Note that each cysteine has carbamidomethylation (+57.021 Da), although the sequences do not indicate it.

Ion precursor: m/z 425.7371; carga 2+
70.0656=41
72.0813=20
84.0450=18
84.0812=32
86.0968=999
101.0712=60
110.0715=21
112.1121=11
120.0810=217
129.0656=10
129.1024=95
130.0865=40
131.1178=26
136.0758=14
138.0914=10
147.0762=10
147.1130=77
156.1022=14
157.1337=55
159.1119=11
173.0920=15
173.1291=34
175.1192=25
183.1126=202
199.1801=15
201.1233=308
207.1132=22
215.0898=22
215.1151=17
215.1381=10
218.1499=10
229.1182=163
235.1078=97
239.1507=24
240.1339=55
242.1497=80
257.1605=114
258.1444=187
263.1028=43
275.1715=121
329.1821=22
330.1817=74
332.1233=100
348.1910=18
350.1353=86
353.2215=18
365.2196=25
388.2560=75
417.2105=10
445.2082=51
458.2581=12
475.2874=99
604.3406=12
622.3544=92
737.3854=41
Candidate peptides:
- LDFSLQK - confident
Theoretical neutral mass: 849.4596 Da; Precursor mass error: +0.0 ppm; Intensity explained: 80%; Backbone bonds with an ion: 6 of 6; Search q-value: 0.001
Peaks accounted for: 147.1130 is y1 +K, 275.1715 is y2 +Q, 388.2560 is y3 +L, 475.2874 is y4 +S, 622.3544 is y5 +F, 737.3854 is y6 +D, 229.1182 is b2 +LD, 129.1024 is y1-H2O, 130.0865 is y1-NH3, 257.1605 is y2-H2O, 258.1444 is y2-NH3, 458.2581 is y4-NH3, 604.3406 is y5-H2O, 445.2082 is b4-H2O, 201.1233 is a2, 348.1910 is a3, 207.1132 is int(FS-CO), 235.1078 is int(FS), 242.1497 is int(LQ), 263.1028 is int(DF), 329.1821 is int(SLQ), 332.1233 is int(DFS-H2O), 350.1353 is int(DFS), 84.0450 is imm(Q-NH3), 84.0812 is imm(K-NH3), 86.0968 is imm(L/I), 101.0712 is imm(Q), 120.0810 is imm(F)

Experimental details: Species in the dataset: Bos taurus and Mus musculus. Proteomic profiling of photoreceptor outer segment plasma membrane proteins using label-free quantitation. These runs are mouse retina serial sections (protein distribution across retinal layers) and mouse rod outer segment absolute quantification runs. Experimental condition: material: retina serial section; section number: 4. The protease here was trypsin. Acquired on Q Exactive HF with HCD.